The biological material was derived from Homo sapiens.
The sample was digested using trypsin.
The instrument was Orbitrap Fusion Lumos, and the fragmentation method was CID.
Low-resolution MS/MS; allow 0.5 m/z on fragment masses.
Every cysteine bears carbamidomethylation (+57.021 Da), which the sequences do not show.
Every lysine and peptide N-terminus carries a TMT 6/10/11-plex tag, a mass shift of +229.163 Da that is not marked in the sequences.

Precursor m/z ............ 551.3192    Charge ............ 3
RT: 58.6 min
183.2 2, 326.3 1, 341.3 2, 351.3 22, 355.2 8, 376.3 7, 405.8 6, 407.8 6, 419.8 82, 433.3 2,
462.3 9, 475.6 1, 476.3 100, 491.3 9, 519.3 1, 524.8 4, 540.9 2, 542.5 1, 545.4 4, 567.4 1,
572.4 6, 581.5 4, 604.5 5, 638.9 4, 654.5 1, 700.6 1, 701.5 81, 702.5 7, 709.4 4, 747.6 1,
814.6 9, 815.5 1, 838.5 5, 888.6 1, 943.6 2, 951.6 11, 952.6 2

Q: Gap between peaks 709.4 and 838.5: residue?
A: The match is glutamate (E): gap 129.1, residue mass 129.0.

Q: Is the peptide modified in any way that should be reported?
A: No modification to report.

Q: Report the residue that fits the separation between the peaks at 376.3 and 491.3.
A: Here the gap is 115.0, a match for aspartate (D) with its residue mass of 115.0.

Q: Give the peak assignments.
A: 376.3 y1; 491.3 y2; 604.5 y3; 701.5 y4; 351.3 y4 2+; 814.6 y5; 407.8 y5 2+; 943.6 y6; 572.4 b3; 709.4 b4; 838.5 b5; 419.8 b5 2+; 951.6 b6; 476.3 b6 2+; 524.8 b7 2+; 581.5 b8 2+; 638.9 b9 2+; 545.4 precursor-H2O 3+; 702.5 y4 isotope; 815.5 y5 isotope; 952.6 b6 isotope

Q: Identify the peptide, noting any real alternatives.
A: DVQHELPLDK
Estimated confidence: 99%